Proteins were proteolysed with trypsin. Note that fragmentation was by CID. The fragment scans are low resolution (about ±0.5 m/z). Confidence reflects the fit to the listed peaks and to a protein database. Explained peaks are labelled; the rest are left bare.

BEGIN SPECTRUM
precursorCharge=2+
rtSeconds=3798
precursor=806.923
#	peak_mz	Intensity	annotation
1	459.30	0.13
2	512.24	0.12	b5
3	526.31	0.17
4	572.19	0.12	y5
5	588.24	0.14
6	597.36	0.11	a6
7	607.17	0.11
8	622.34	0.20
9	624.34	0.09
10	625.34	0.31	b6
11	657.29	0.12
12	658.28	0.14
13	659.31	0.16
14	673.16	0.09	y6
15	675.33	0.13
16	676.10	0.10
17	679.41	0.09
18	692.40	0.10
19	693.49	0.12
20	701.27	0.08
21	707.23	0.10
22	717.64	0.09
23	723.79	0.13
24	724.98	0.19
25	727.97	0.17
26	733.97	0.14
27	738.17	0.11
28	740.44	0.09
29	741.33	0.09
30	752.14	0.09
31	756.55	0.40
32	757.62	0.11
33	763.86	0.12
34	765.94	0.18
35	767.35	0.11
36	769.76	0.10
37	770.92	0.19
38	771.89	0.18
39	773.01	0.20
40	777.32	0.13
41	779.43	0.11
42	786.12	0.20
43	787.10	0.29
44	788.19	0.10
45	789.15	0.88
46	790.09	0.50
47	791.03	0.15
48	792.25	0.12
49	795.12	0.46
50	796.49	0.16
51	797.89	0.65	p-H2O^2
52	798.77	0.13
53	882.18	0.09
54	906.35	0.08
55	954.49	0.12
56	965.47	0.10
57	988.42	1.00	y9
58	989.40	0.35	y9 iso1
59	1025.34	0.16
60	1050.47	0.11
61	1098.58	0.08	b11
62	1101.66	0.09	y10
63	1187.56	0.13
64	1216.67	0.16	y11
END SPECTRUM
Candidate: LLAVDIPM(+15.99)ATGPDQR
Estimated confidence: 99%
PTMs: oxidation on M8; Elemental formula: C69H117N19O23S; Monoisotopic mass: 1611.8290 Da; Cleavages seen: 6 of 14; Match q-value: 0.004; Residues the ladder does not order: L1-V4, P7-A9, P12-R15